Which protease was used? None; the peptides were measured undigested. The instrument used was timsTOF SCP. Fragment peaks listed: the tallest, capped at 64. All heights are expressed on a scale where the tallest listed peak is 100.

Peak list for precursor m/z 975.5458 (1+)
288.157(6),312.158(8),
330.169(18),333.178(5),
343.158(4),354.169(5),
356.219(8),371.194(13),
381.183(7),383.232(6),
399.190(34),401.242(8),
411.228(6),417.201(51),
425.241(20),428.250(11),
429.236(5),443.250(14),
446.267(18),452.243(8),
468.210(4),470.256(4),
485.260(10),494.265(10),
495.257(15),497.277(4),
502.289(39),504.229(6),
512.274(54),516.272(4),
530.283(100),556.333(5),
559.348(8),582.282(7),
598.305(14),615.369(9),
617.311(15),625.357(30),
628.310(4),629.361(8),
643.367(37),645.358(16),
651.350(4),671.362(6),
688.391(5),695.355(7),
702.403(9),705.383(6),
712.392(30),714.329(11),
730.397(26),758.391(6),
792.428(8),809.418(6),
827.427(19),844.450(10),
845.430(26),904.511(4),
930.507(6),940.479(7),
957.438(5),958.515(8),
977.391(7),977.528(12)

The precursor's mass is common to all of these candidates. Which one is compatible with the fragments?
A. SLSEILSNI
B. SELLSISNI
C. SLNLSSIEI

(A)

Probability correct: 85%
Alternative assignments: SLSEILNSI 15%
Interpreted peaks for the leading candidate: 288.16 b3, 312.16 int. LSE-H2O, 330.17 int. LSE, 333.18 y3, 356.22 int. EIL, 399.19 b4-H2O, 417.20 b4, 428.25 y4-H2O, 429.24 y4-NH3, 443.25 int. LSEI, 446.27 y4, 502.29 a5, 512.27 b5-H2O, 530.28 b5, 559.35 y5, 615.37 a6, 625.36 b6-H2O, 643.37 b6, 671.36 y6-NH3, 688.39 y6, 702.40 a7, 712.39 b7-H2O, 730.40 b7, 758.39 y7-NH3, 827.43 b8-NH3, 844.45 b8, 958.52 parent-NH3